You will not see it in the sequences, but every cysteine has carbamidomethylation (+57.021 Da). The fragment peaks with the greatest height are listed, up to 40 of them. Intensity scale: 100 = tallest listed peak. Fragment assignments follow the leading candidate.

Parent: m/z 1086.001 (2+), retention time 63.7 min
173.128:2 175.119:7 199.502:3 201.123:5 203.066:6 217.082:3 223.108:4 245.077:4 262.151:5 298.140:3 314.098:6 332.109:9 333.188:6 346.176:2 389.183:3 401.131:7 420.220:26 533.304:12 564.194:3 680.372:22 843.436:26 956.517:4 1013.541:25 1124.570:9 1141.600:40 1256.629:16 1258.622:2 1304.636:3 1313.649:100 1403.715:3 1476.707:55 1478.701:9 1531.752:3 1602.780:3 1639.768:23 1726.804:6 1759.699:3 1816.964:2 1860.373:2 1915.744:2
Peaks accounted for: [(173.13, "a2"), (175.12, "y1"), (201.12, "b2"), (203.07, "int SD"), (217.08, "int ES"), (245.08, "int DE"), (262.15, "y2"), (298.14, "b3-H2O"), (314.10, "int SDE-H2O"), (332.11, "int SDE"), (333.19, "y3"), (420.22, "y4"), (533.30, "y5"), (680.37, "y6"), (843.44, "y7"), (956.52, "y8"), (1013.54, "y9"), (1124.57, "y10-NH3"), (1141.60, "y10"), (1256.63, "y11"), (1313.65, "y12"), (1476.71, "y13"), (1639.77, "y14"), (1726.80, "y15")]
Best hit: LSDESYYGDQGLYFISASR 0.99
Mods: none; Elemental formula: C97H139N23O34; Matched intensity: 89%

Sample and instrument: Sample organism: Schistosoma mansoni. Conditions of this sample: material: esophageal fragment; time: adult, 45 days after mouse infection. Protease: trypsin.